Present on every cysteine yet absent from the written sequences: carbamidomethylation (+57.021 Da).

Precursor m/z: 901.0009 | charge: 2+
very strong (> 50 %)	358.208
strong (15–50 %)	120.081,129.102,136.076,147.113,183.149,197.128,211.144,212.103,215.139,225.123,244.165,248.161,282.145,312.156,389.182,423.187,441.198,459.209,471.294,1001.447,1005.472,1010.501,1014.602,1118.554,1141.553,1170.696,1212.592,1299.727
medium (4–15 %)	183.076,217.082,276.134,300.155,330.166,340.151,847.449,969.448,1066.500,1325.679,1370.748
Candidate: LPYQEGVSMLIVLPNK (prob. 0.99)
Mods: none
Elemental formula: C83H137N19O23S
Calculated mass: 1799.9855 Da
Backbone bonds with an ion: 9 of 15
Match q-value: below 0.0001
From protein: Serpin peptidase inhibitor, clade A (alpha-1 antiproteinase, antitrypsin), member 10b (serpina10b, A0A8C4EM21)
Position in protein: 275-290
Taxon: Dicentrarchus labrax
Observed mass: 1799.987 Da
Order not shown by the fragments: L1-P2, Y3-Q4, G6-V7, S8-M9, I11-V12, P14-N15
Ion assignments: 129.102: y1-H2O; 136.076: imm(Y); 147.113: y1; 183.149: a2; 211.144: b2; 358.208: y3; 389.182: int PYQ; 471.294: y4; 1005.472: b9; 1014.602: y9; 1118.554: b10; 1170.696: y11; 1299.727: y12
Likely co-fragmented peptide: ELDTLIQDSM[Oxidation]SELAMYKDDLQTK (3+, m/z 901.76): 248.161: y2; 459.209: b4; 847.449: y7; 1141.553: y9; 1212.592: y10; 1325.679: y11

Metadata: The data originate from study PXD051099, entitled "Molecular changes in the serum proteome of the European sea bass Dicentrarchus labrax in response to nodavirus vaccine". Sample origin: Dicentrarchus labrax. Sample details: material: blood serum. Enzyme: trypsin. The mass spectrometer used for acquisition was Orbitrap Exploris 480.